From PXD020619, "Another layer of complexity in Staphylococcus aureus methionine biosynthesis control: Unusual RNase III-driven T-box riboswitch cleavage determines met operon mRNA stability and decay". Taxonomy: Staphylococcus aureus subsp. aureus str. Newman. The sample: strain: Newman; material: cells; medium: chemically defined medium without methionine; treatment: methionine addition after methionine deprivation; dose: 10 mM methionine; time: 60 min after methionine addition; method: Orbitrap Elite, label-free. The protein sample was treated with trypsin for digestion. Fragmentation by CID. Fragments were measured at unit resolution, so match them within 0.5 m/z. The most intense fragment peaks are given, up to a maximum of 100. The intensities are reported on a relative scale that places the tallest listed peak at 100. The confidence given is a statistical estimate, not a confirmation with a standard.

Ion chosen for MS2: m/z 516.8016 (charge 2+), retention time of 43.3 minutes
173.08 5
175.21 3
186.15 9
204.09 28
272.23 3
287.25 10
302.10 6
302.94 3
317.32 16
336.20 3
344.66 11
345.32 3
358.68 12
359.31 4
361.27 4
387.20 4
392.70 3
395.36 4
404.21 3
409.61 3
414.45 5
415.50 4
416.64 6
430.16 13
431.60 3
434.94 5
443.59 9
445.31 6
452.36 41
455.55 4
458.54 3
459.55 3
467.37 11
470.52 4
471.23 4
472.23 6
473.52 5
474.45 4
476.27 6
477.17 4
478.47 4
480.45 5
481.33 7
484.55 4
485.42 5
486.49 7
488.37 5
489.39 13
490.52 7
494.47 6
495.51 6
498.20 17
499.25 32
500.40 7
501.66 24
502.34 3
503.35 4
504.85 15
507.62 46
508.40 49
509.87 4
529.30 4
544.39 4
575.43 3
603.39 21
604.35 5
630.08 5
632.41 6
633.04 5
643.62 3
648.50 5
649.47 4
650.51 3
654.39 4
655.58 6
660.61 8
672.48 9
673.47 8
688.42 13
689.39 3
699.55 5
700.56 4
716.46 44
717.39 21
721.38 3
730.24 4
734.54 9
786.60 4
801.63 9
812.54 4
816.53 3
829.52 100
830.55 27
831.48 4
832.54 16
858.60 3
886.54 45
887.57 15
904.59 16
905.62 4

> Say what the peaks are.
204.09,y2 +GK
317.32,y3 +L
544.39,y5 +NL
672.48,y6 +Q
361.27,b2 +[Carbamidomethyl]-FR
489.39,b3 +Q
603.39,b4 +N
716.46,b5 +L
829.52,b6 +L
886.54,b7 +G
186.15,y2-H2O
471.23,b3-H2O
472.23,b3-NH3
812.54,b6-NH3
688.42,a5
507.62,prec-H2O++
604.35,b4 isotope
717.39,b5 isotope
830.55,b6 isotope
887.57,b7 isotope

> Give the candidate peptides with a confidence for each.
[Carbamidomethyl]-FRQNLLGK [strong]